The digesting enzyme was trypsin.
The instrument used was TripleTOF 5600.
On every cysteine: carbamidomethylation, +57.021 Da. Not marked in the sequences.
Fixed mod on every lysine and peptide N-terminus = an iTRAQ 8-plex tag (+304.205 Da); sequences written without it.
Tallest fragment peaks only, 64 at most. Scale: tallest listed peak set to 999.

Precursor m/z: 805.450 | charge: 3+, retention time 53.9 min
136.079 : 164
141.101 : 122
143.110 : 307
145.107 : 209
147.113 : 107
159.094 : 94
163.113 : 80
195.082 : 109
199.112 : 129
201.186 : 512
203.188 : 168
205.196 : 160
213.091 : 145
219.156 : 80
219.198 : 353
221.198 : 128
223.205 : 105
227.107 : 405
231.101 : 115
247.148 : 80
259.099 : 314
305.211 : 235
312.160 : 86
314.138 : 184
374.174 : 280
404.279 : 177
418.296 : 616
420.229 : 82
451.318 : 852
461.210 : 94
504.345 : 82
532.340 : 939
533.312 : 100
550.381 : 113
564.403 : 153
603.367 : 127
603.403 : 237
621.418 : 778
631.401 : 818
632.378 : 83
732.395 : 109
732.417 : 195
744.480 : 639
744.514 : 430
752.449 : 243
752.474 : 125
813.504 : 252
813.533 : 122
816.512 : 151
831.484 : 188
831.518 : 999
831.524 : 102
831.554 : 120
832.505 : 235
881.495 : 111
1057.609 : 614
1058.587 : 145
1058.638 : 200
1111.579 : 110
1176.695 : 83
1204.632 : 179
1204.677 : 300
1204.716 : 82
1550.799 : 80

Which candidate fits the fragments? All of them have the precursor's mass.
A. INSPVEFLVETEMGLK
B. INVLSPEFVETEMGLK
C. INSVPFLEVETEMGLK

The answer is INVLSPEFVETEMGLK, option B.

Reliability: 99%
Peaks accounted for: 451.318 [y_1], 564.403 [y_2], 621.418 [y_3], 752.474 [y_4], 881.495 [y_5], 1111.579 [y_7], 418.296 [b_1], 532.340 [b_2], 631.401 [b_3], 744.480 [b_4], 831.524 [b_5], 1057.609 [b_7], 1204.677 [b_8], 813.504 [b_5-H2O], 504.345 [a_2], 603.403 [a_3], 305.211 [cleaved tag]